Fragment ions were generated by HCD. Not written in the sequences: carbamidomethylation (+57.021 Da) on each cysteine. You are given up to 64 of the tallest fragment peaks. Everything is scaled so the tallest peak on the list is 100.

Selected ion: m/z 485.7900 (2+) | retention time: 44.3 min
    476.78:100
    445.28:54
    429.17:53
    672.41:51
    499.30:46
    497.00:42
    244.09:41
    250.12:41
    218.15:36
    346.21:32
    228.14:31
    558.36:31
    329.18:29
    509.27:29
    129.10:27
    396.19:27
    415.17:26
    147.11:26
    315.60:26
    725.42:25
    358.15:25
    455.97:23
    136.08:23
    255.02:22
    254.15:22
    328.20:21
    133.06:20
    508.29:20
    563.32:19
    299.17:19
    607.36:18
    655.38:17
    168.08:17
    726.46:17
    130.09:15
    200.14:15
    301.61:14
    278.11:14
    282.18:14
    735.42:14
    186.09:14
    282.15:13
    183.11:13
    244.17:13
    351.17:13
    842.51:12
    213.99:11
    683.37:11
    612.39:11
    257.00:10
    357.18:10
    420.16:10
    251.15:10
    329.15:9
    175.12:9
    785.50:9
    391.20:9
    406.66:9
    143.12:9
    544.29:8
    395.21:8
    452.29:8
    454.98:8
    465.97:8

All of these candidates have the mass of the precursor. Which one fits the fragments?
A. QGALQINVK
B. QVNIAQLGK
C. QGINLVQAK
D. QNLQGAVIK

QGINLVQAK, listed as C. The matched b and y ions number 4 for A, 4 for B, 10 for C and 3 for D.

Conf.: 99%
What each peak is: parent-H2O++ 476.78; y4 445.28; y6 672.41; y2 218.15; y3 346.21; IN internal 228.14; y5 558.36; y3-NH3 329.18; b5-NH3 509.27; y1-H2O 129.10; b4-NH3 396.19; y1 147.11; y3-H2O 328.20; b5-H2O 508.29; b3 299.17; b6-H2O 607.36; y6-NH3 655.38; b2-H2O 168.08; y1-NH3 130.09; y2-H2O 200.14; b7-H2O 735.42; b2 186.09; b3-NH3 282.15; y8 842.51; y7 785.50; b4-H2O 395.21